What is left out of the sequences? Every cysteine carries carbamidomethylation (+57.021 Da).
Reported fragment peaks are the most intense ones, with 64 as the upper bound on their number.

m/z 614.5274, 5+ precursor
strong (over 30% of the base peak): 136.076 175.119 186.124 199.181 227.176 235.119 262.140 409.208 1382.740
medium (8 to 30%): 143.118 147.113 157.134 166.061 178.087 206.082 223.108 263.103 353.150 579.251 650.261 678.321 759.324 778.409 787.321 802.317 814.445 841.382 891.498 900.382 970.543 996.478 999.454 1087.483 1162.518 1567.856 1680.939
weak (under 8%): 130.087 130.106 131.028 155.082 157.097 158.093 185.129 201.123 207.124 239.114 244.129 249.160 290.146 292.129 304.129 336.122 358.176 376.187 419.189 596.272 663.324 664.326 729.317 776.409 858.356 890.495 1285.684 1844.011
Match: LLASYPHTQDVYIGKPSLDRPIQATER - 90%
Formula: C137H218N38O42 | Theoretical neutral mass: 3067.6091 Da | Precursor mass error: -2.8 ppm | Matched intensity: 42% | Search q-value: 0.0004
Explained peaks: 136.076 immonium Y | 158.093 y1-NH3 | 175.119 y1 | 199.181 a2 | 227.176 b2 | 579.251 internal PHTQD | 678.321 internal PHTQDV | 814.445 y7 | 970.543 y8 | 1285.684 y11 | 1382.740 y12 | 1567.856 y14 | 1680.939 y15 | 1844.011 y16

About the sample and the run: Biological source: Equus caballus. The sample: material: synovial fluid; health: osteochondrosis; extract: ProteoMiner low-abundance protein enrichment, on-bead tryptic digest. Enzymatic digestion was performed using trypsin. MS used: Q Exactive.